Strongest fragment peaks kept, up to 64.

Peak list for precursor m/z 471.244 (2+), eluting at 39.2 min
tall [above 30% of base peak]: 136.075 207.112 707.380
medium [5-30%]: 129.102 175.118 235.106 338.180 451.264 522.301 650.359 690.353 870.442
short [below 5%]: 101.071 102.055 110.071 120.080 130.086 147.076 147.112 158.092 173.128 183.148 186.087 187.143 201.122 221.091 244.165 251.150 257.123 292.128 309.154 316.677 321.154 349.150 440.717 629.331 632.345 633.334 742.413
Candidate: AYGQALYR (0.99)
Elemental formula: C43H64N12O12
Intensity explained: 90%
Measured neutral mass: 940.473 Da
Residues the ladder does not order: none
Assignments: 175.12 is y1+ | 338.18 is y2+ | 451.26 is y3+ | 522.30 is y4+ | 650.36 is y5+ | 707.38 is y6+ | 870.44 is y7+ | 235.11 is b2+ | 292.13 is b3+ | 158.09 is y1-NH3+ | 321.15 is y2-NH3+ | 633.33 is y5-NH3+ | 690.35 is y6-NH3+ | 207.11 is a2+ | 186.09 is int. GQ | 221.09 is int. YG | 257.12 is int. GQA | 349.15 is int. YGQ | 101.07 is imm(Q) | 136.08 is imm(Y)

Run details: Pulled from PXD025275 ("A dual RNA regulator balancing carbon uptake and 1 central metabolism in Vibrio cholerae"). Derived from Vibrio cholerae O1 biovar El Tor str. N16961. Experimental condition: material: cell lysate immunoprecipitate; genotype: wild type with SPA-tagged vcdP over-expression plasmid; treatment: anti-FLAG pull-down; medium: LB; time: mid-log phase. Protein digestion was performed with trypsin. Fragment spectra were generated by HCD and measured on Q Exactive Plus.